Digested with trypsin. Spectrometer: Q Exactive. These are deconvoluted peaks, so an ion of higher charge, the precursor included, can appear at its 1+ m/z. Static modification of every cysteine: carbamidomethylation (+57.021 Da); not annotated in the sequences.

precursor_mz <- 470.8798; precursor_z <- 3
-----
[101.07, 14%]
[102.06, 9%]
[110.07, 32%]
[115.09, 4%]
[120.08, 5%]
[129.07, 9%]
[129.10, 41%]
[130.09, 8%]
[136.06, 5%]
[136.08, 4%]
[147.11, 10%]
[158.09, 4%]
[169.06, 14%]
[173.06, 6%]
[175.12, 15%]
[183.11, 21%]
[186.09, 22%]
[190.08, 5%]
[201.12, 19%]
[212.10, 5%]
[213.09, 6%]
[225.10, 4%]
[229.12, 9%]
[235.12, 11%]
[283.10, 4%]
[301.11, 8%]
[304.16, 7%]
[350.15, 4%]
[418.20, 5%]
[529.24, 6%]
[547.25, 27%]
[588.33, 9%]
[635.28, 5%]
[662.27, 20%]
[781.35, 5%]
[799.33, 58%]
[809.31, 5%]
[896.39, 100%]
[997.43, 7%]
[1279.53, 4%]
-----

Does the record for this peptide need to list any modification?
Negative.

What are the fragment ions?
101.07,immonium Q
102.06,immonium E
110.07,immonium H
158.09,internal GQ-CO
173.06,internal DG
186.09,internal GQ
201.12,a2
229.12,b2
235.12,internal PH
301.11,internal DGQ
350.15,internal PHD
418.20,y3
529.24,y4-H2O
547.25,y4
662.27,y5
799.33,y6
896.39,y7
997.43,y8
1279.53,y11-H2O

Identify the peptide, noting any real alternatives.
{"LDGQTPHDERQD": "99%"}

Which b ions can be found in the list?
b2.

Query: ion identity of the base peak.
The peak at m/z 896.39 is the ion y7, which here means the last 7 residues (PHDERQD), charge 1+.

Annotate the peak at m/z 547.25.
The signal at m/z 547.25 corresponds to y4, namely the last 4 residues (ERQD), charge 1+.

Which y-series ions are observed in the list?
y3, y4, y5, y6, y7 and y8.